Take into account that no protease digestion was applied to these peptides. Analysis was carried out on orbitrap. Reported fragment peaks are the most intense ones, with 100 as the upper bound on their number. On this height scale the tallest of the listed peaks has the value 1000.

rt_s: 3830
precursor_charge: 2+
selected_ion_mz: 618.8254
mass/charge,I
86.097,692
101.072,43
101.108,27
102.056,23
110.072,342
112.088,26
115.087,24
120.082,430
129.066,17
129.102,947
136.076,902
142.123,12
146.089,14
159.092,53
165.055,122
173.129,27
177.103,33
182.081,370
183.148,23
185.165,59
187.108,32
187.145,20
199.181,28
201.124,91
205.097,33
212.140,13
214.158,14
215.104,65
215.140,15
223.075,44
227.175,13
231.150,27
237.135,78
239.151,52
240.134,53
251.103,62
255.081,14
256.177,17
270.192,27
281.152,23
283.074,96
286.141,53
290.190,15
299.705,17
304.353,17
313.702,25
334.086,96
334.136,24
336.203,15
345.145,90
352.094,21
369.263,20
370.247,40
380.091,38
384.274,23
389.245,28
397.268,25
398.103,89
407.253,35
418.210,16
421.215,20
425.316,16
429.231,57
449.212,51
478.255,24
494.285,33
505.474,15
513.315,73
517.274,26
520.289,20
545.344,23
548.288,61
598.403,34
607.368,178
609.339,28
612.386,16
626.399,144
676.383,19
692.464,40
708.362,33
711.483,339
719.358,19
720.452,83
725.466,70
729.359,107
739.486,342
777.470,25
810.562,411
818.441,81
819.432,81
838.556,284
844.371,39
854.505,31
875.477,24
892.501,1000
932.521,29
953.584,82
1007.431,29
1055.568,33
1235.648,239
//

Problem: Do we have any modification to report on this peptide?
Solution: No modifications to list.

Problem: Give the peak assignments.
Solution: 86.10 [L/I immonium], 110.07 [H immonium], 112.09 [R-NH3 immonium], 136.08 [Y immonium], 182.08 [y1], 270.19 [b2], 286.14 [int(LGD)], 345.15 [y2], 389.25 [b7++], 407.25 [b3], 494.29 [b4], 607.37 [b5], 720.45 [b6], 777.47 [b7], 875.48 [b8-NH3], 892.50 [b8], 1055.57 [b9]

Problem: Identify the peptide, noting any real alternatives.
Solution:
1) RLHSLLGDYY, 99%